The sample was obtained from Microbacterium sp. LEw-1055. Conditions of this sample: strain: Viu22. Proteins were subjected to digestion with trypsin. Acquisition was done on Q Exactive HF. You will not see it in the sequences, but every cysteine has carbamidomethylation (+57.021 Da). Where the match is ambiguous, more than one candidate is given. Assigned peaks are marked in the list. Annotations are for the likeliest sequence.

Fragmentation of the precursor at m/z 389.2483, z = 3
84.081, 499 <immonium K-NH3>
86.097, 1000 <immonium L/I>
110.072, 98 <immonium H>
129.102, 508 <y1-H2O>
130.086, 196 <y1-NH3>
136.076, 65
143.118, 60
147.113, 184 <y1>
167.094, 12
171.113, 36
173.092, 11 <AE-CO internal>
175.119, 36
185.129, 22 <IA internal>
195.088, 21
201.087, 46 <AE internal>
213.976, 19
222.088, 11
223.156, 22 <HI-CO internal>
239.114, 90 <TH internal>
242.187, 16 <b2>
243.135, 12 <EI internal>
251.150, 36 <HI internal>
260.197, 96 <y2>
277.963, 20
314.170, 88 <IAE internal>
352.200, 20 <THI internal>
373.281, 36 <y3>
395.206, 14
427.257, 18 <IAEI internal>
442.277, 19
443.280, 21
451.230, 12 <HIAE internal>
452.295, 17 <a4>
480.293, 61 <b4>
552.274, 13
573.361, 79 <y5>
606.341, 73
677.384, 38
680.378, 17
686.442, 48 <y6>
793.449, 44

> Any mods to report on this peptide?
The answer is no.

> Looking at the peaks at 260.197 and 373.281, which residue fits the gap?
They sit 113.084 apart, and that matches leucine or isoleucine (L/I) (residue mass 113.084).

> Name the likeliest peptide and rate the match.
LKTHIAEILK (confident)

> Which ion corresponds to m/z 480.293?
The peak at m/z 480.293 belongs to b4, i.e. the first 4 residues (LKTH), charge 1+.

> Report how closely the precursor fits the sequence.
The error is 0.0 ppm, given a calculated m/z of 389.2483.